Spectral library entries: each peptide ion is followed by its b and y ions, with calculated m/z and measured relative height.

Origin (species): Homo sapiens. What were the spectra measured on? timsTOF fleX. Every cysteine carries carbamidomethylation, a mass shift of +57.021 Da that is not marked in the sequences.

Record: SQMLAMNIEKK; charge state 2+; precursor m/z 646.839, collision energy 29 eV
531.26 1000 "b5"
216.10 873 "b2"
1077.58 824 "y9"
833.45 735 "y7"
347.14 598 "b3"
762.42 549 "y6"
946.54 549 "y8"
889.43 529 "b8"
662.30 392 "b6"
460.22 314 "b4"

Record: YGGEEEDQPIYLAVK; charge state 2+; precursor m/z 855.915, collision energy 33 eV
407.16 1000 "b4"
1175.63 722 "y10"
908.33 690 "b8"
780.27 603 "b7"
246.18 548 "y2"
803.50 484 "y7"
1281.53 405 "b11"
1304.67 405 "y11"
317.22 381 "y3"
536.20 349 "b5"
665.24 310 "b6"
593.37 294 "y5"
430.30 278 "y4"
706.45 190 "y6"
931.56 182 "y8"
1046.59 95 "y9"

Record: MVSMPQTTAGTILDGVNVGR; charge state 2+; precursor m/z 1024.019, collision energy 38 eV
829.45 1000 "y8"
1272.69 583 "y13"
601.34 548 "y6"
942.54 548 "y9"
947.43 530 "b9"
716.37 513 "y7"
876.40 496 "b8"
544.32 487 "y5"
1171.64 487 "y12"
445.25 435 "y4"
1100.61 435 "y11"
449.19 339 "b4"
1373.74 278 "y14"
1598.85 200 "y16"

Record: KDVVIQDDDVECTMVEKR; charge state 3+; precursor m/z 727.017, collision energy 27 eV
869.39 1000 "y14++"
442.27 989 "b4"
683.41 852 "b6"
628.80 784 "b11++"
918.93 670 "y15++"
1025.97 659 "y17++"
913.46 523 "b8"
662.37 455 "y5"
812.85 420 "y13++"
1052.49 409 "y8"
923.44 352 "y7"
798.44 261 "b7"

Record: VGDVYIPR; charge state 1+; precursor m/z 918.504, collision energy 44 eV
534.26 1000 "b5"
548.32 692 "y4"
762.41 527 "y6"
647.39 439 "y5"
647.34 99 "b6"